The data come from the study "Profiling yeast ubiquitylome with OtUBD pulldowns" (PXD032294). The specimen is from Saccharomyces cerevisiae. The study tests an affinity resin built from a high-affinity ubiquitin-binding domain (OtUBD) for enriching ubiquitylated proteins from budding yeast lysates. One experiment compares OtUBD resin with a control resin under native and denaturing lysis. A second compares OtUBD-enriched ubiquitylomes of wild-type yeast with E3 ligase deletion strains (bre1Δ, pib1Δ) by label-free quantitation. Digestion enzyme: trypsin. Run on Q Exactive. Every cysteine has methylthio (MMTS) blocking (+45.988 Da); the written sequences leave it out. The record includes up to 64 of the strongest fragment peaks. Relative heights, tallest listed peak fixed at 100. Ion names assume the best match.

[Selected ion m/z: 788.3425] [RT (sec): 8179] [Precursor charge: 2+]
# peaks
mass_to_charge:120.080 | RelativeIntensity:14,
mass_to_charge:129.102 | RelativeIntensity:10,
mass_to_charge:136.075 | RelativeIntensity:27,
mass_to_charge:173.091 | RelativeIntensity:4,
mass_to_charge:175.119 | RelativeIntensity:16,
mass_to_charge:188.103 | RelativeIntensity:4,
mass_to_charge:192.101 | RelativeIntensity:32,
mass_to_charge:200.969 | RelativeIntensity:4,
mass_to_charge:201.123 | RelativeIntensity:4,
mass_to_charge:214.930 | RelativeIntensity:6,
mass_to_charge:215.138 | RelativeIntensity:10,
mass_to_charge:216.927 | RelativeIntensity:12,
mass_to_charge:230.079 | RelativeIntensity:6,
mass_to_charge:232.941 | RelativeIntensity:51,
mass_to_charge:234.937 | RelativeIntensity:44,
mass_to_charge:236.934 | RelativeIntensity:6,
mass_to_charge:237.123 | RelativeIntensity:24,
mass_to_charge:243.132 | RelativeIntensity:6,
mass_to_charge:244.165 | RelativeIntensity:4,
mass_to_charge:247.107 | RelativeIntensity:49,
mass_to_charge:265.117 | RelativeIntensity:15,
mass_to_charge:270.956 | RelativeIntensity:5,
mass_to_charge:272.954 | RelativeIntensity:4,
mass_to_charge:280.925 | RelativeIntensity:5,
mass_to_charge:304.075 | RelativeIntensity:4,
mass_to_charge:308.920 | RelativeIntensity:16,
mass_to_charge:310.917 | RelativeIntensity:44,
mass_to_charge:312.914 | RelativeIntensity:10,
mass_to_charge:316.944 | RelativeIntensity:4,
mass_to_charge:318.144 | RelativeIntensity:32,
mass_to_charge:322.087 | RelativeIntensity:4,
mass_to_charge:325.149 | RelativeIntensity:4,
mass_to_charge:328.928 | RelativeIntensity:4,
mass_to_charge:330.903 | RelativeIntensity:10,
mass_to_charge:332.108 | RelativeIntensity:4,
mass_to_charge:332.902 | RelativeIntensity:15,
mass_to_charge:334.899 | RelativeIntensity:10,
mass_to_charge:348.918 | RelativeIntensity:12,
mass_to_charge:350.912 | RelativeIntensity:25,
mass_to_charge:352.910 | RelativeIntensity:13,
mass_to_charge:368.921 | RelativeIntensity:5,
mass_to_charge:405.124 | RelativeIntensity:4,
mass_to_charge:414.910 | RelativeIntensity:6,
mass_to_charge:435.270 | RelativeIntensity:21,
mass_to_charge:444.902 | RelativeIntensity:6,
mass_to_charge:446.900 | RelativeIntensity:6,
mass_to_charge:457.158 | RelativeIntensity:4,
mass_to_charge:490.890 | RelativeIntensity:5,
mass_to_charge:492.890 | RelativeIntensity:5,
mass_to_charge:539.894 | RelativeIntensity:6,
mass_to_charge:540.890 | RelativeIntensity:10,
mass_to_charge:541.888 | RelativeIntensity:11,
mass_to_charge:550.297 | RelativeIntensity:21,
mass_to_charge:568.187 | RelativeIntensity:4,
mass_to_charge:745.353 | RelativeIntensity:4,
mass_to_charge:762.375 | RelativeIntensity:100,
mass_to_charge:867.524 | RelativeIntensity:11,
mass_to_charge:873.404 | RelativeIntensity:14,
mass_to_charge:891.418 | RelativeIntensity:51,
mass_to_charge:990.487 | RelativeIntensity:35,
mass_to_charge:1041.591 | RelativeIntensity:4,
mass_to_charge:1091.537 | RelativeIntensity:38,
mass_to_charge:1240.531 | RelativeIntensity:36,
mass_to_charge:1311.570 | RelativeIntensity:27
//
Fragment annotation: y1 +R 175.119; y3 +FL 435.270; y4 +D 550.297; y6 +PD 762.375; y7 +E 891.418; y8 +V 990.487; y9 +T 1091.537; y10 +C 1240.531; y11 +A 1311.570; b2 +YT 265.117; y6-NH3 745.353; y7-H2O 873.404; b2-H2O 247.107; b3-H2O 318.144; b5-H2O 568.187; a2 237.123; int TA 173.091; int TV 201.123; int TAC-H2O 304.075; int TAC 322.087; int EPDD 457.158; imm F 120.080; imm Y 136.075
Rank 1: YTACTVEPDDFLR
Estimated confidence: near certain, 99%
Other possibilities: none found
Mods: only the fixed ones
Chemical formula: C68H102N16O23S2
Calculated mass: 1574.6745 Da
Explained intensity: 55%
Source protein: Chitin synthase 2 (CHS2, P14180)
Species: Saccharomyces cerevisiae